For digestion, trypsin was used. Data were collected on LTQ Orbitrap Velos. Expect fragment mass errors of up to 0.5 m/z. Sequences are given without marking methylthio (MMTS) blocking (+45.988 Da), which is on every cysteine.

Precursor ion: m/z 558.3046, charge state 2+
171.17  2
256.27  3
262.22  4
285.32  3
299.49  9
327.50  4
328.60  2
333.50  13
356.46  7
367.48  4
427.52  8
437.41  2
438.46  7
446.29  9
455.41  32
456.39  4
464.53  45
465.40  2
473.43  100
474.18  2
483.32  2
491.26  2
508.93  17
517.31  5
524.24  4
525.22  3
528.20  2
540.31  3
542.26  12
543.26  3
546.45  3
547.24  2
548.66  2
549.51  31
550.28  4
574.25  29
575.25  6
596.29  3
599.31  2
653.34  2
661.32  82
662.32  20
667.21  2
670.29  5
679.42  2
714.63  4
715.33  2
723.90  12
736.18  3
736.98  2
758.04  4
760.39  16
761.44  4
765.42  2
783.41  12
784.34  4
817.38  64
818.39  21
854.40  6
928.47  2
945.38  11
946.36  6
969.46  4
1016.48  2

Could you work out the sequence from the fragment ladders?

Precursor record: m/z 558.3046 | charge 2+ | neutral mass 1114.595 Da.

Reading from the C-terminal end, the y series starts at water plus a proton (19.018):
y2 262.22: +243.20 = tentatively D + K/Q, or E + N, or G + W, or R + S, order unknown
y4 446.29: +184.07 = tentatively A + L/I, or P + S, order unknown
y5 517.31: +71.02 = A
y6 574.25: +56.94 = G
y7 661.32: +87.07 = S
y8 760.39: +99.07 = V
y9 817.38: +56.99 = G
y10 945.38: +128.00 = K/Q
y11 1016.48: +71.10 = A
Step from the final y ion to the whole peptide (MH+): 99.12 = V

b series from the N-terminal end, starting value H+ (1.007):
b2 171.17: +170.16 = tentatively A + V, or G + L/I, order unknown
b ion 455.41: +284.24 = tentatively F + H, or H + M(+15.99), or K/Q + R, order unknown
b ion 542.26: +86.85 = S
b ion 599.31: +57.05 = G
b ion 670.29: +70.98 = A
b ion 783.41: +113.12 = L/I
b ion 854.40: +70.99 = A
b ion 969.46: +115.06 = D
Delta mass, final b ion to full peptide (MH+ minus water): 128.13 = K/Q

The peptide that matches is VAQGVSGAIADK, with a calculated mass of 1114.598 Da. Telling L from I or K from Q takes more than these masses.

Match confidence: 99%
Interpreted peaks:
  262.22 y2
  446.29 y4
  517.31 y5
  574.25 y6
  661.32 y7
  760.39 y8
  817.38 y9
  945.38 y10
  473.43 y10 2+
  1016.48 y11
  508.93 y11 2+
  171.17 b2
  455.41 b5
  542.26 b6
  599.31 b7
  670.29 b8
  783.41 b9
  854.40 b10
  969.46 b11
  928.47 y10-NH3
  524.24 b6-H2O
  653.34 b8-NH3
  765.42 b9-H2O
  549.51 p-H2O 2+
  456.39 b5 M+1
  543.26 b6 M+1
  575.25 y6 M+1
  662.32 y7 M+1
  761.44 y8 M+1
  784.34 b9 M+1
  818.39 y9 M+1
  946.36 y10 M+1